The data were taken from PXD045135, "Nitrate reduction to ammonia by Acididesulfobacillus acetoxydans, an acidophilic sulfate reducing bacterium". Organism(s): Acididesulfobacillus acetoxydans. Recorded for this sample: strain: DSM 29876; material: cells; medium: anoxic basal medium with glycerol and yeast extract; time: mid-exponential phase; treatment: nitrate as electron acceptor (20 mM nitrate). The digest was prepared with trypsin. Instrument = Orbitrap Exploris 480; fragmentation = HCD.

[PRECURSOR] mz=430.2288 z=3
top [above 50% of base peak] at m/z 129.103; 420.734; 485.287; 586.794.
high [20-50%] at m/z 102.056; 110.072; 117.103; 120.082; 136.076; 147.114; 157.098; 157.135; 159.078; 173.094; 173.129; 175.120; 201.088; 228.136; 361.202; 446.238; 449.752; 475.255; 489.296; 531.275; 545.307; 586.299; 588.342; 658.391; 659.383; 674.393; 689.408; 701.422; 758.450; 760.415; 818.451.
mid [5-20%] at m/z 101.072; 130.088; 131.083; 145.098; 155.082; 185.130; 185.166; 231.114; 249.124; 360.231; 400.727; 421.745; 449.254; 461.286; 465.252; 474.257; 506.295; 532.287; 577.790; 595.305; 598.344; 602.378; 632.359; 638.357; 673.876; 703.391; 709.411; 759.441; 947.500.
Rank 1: VQNEESLKWR, 99%
Modified residues: none | Molecular formula: C56H89N17O18 | Theoretical neutral mass: 1287.6571 Da | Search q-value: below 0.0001 | Protein's organism: Acididesulfobacillus acetoxydans | Measured neutral mass: 1287.665 Da
Peaks accounted for:
175.120 → y1
361.202 → y2
489.296 → y3
602.378 → y4
689.408 → y5
818.451 → y6
947.500 → y7
474.257 → y7 2+
531.275 → y8 2+
595.305 → y9 2+
228.136 → b2
400.727 → y6-H2O 2+
465.252 → y7-H2O 2+
586.299 → y9-H2O 2+
586.794 → y9-NH3 2+
101.072 → imm(Q)
102.056 → imm(E)